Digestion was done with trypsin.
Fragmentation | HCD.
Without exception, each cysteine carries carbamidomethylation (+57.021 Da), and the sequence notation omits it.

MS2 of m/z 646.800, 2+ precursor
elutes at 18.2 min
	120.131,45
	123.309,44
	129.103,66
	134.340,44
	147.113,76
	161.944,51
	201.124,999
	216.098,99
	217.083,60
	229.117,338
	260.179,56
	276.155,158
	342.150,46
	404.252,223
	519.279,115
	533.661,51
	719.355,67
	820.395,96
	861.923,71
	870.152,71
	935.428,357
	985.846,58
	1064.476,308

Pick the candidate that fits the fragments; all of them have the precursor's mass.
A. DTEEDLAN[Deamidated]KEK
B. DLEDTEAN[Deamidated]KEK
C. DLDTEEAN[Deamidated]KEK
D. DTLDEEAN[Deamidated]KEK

The answer is B.

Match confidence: almost certain, 99%
Peaks accounted for:
y1-H2O: 129.103
y1: 147.113
a2: 201.124
int. DT: 217.083
b2: 229.117
y2: 276.155
y3: 404.252
y4: 519.279
y6: 719.355
y7: 820.395
y8: 935.428
y9: 1064.476